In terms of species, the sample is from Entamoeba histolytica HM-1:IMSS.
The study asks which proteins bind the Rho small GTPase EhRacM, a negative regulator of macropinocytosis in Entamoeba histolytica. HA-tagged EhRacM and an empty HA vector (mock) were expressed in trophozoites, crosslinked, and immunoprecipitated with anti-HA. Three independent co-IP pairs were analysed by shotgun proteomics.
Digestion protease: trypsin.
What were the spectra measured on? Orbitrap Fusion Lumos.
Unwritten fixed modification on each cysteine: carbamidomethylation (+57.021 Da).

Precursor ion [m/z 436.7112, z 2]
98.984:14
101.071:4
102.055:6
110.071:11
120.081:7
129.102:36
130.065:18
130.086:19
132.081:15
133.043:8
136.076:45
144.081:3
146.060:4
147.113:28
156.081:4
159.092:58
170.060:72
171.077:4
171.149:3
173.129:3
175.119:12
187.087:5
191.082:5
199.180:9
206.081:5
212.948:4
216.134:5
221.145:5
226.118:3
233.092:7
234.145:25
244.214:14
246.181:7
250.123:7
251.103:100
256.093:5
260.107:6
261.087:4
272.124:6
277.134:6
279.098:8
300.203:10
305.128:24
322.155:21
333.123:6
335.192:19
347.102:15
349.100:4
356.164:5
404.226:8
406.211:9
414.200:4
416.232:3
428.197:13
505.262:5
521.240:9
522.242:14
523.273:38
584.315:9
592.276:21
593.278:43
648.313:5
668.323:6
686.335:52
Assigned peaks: 147.11 -> y1 | 234.15 -> y2 | 335.19 -> y3 | 523.27 -> y5 | 686.34 -> y6 | 129.10 -> y1-H2O | 130.09 -> y1-NH3 | 216.13 -> y2-H2O | 505.26 -> y5-H2O | 668.32 -> y6-H2O | 322.16 -> a2 | 428.20 -> precursor-NH3^2 | 136.08 -> imm. Y | 159.09 -> imm. W
Best hit: WYSTTSK, probability 0.99
Modified residues: none
Molecular formula: C40H57N9O13
Calculated mass: 871.4076 Da
Bond coverage: 5 of 6
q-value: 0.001
Protein: Villin, putative (EHI_007480, C4LYC0)
Location: 447-453
Residues whose order the peaks leave open: S3-T4